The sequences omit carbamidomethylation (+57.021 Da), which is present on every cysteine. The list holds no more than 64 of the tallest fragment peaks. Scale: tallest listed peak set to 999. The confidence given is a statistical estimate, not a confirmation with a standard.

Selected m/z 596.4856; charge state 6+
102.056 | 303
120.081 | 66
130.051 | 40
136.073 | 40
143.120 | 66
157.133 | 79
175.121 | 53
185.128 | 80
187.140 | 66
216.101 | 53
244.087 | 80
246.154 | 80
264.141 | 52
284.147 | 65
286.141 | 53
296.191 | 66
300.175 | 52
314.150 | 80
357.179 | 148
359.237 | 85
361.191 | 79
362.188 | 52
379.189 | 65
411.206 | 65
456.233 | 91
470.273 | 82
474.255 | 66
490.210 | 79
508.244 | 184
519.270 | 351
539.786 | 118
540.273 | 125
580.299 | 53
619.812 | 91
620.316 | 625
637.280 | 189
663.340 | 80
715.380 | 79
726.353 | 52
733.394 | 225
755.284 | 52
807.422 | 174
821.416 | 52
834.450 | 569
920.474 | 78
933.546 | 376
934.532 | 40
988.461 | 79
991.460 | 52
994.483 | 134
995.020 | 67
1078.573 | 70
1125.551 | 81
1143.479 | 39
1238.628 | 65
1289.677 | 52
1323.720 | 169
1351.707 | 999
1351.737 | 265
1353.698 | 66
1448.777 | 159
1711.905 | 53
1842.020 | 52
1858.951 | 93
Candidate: SGNTFRPEVHLLPPPSEELALNELVTLTCLAR 90%
Modifications: only the fixed ones; Elemental formula: C158H257N43O49S; Theoretical neutral mass: 3572.8661 Da; Share of listed intensity explained: 60%
Marked peaks: 1351.71 b12, 620.32 y5, 834.45 y7, 519.27 y4, 102.06 imm(E), 733.39 y6, 637.28 int PPPSEE, 1323.72 a12, 1448.78 b13, 357.18 int LNE, 994.48 b18++, 1858.95 b17, 619.81 b11++, 359.24 y3, 1125.55 b10, 185.13 int LA, 246.15 y2, 663.34 b18+++, 157.13 int LA-CO, 715.38 y6-H2O, 120.08 imm(F), 1238.63 b11, 175.12 y1, 1711.91 b16-H2O, 1289.68 y11

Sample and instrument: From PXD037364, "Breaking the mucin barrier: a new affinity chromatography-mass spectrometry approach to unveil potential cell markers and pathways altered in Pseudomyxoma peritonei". The study covers Homo sapiens and Trypanosoma cruzi cruzi. Digestion enzyme: trypsin. Instrument of acquisition: TripleTOF 6600.